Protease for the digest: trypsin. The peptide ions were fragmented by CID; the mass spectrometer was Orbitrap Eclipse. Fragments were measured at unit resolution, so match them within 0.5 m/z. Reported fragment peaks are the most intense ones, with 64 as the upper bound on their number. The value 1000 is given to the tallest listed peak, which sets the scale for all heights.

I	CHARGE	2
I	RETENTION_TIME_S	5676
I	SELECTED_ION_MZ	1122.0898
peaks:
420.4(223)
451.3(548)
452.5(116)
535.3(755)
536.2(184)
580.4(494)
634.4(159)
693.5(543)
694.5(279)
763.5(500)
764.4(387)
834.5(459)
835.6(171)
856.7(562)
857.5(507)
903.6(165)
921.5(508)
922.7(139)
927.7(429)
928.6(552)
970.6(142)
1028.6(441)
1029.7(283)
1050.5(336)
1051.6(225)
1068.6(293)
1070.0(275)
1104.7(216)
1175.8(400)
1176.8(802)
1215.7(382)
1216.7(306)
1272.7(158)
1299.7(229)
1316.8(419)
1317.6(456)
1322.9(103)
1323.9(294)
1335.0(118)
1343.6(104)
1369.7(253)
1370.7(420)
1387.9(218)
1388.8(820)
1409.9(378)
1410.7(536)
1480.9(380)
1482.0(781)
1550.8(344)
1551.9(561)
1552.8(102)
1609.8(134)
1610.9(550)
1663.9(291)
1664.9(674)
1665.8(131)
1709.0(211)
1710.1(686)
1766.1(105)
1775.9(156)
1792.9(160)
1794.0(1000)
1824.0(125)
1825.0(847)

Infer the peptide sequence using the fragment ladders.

The precursor, m/z 1122.0898 with charge state 2+, has neutral mass 2242.165 Da.

In the y series, reading runs from the C-terminus and begins at water plus a proton (19.018):
y1 451.3: +432.3 = K(+304.21)
y2 580.4: +129.1 = E
y3 693.5: +113.1 = L/I
y4 856.7: +163.2 = Y
y5 927.7: +71.0 = A
y6 1028.6: +100.9 = T
y7 1175.8: +147.2 = F
y8 1322.9: +147.1 = F
y9 1409.9: +87.0 = S
y10 1480.9: +71.0 = A
y11 1609.8: +128.9 = E
y12 1709.0: +99.2 = V
y13 1824.0: +115.0 = D
Whole peptide (MH+) minus the last y ion: 419.2 = D with the terminal +304.21

The b-ion series, read from the N-terminus, with a start of 1.007 (one proton):
b1 420.4: +419.4 = D with the terminal +304.21
b2 535.3: +114.9 = D
b3 634.4: +99.1 = V
b4 763.5: +129.1 = E
b5 834.5: +71.0 = A
b6 921.5: +87.0 = S
b7 1068.6: +147.1 = F
b8 1215.7: +147.1 = F
b9 1316.8: +101.1 = T
b10 1387.9: +71.1 = A
b11 1550.8: +162.9 = Y
b12 1663.9: +113.1 = L/I
b13 1792.9: +129.0 = E
Step from the last b ion to MH+ less water: 432.3 = K(+304.21)

We match the spectrum to (tmtpro)-DDVEASFFTAYLEK(tmtpro), calculated mass 2242.165 Da. The mass differences alone cannot distinguish L from I.

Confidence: 0.99
Explained peaks: b1 = 420.4, y1 = 451.3, y1 13C = 452.5, b2 = 535.3, b2 13C = 536.2, y2 = 580.4, b3 = 634.4, y3 = 693.5, y3 13C = 694.5, b4 = 763.5, b5 = 834.5, b5 13C = 835.6, y4 = 856.7, b6-H2O = 903.6, b6 = 921.5, b6 13C = 922.7, y5 = 927.7, y6 = 1028.6, y6 13C = 1029.7, b7-H2O = 1050.5, b7-H2O 13C = 1051.6, b7 = 1068.6, y7 = 1175.8, b8 = 1215.7, b8 13C = 1216.7, b9 = 1316.8, y8 = 1322.9, b10-H2O = 1369.7, b10 = 1387.9, y9 = 1409.9, y10 = 1480.9, b11 = 1550.8, y11 = 1609.8, b12 = 1663.9, y12 = 1709.0, b13 = 1792.9, y13 = 1824.0